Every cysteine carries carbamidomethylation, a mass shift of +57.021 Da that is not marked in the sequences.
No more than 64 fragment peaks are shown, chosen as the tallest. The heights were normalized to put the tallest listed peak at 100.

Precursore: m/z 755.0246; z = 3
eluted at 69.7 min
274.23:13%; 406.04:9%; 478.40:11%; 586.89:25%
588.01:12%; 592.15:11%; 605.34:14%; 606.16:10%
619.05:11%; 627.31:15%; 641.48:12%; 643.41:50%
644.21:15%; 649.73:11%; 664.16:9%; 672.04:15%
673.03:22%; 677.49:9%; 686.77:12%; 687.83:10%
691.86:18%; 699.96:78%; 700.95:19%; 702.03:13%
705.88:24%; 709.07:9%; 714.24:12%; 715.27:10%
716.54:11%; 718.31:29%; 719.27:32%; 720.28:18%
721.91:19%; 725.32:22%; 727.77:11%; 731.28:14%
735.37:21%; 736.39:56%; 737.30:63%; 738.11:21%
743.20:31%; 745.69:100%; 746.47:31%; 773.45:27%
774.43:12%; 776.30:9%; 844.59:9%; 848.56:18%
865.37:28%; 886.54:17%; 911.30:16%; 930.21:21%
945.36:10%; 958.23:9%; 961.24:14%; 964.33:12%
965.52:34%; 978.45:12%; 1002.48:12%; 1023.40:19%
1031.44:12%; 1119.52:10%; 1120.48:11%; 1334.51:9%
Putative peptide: SEKEVQEAEAAILEPAYADEA
Posterior probability: 0.90
Backbone bonds with an ion: 7 of 20
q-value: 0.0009
Observed mass: 2262.052 Da
Order not fixed by the main ion series: S1-A11, P15-A16, D19-A21
Ion assignments:
274.23:13% unknown; 406.04:9% unknown; 478.40:11% unknown; 586.89:25% b11 2+
588.01:12% unknown; 592.15:11% unknown; 605.34:14% unknown; 606.16:10% unknown
619.05:11% unknown; 627.31:15% unknown; 641.48:12% unknown; 643.41:50% b12 2+
644.21:15% unknown; 649.73:11% unknown; 664.16:9% unknown; 672.04:15% unknown
673.03:22% unknown; 677.49:9% unknown; 686.77:12% unknown; 687.83:10% unknown
691.86:18% unknown; 699.96:78% b13 2+; 700.95:19% unknown; 702.03:13% unknown
705.88:24% unknown; 709.07:9% unknown; 714.24:12% unknown; 715.27:10% unknown
716.54:11% unknown; 718.31:29% y7-H2O; 719.27:32% unknown; 720.28:18% unknown
721.91:19% unknown; 725.32:22% unknown; 727.77:11% unknown; 731.28:14% unknown
735.37:21% unknown; 736.39:56% y7; 737.30:63% unknown; 738.11:21% unknown
743.20:31% unknown; 745.69:100% unknown; 746.47:31% unknown; 773.45:27% unknown
774.43:12% unknown; 776.30:9% unknown; 844.59:9% unknown; 848.56:18% b16 2+
865.37:28% y8; 886.54:17% unknown; 911.30:16% unknown; 930.21:21% b17 2+
945.36:10% unknown; 958.23:9% unknown; 961.24:14% unknown; 964.33:12% unknown
965.52:34% b18 2+; 978.45:12% y9; 1002.48:12% a9; 1023.40:19% unknown
1031.44:12% unknown; 1119.52:10% unknown; 1120.48:11% unknown; 1334.51:9% unknown

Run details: Proteins were digested with trypsin. Fragmentation: CID. MS2 resolution: low (0.5 m/z tolerance).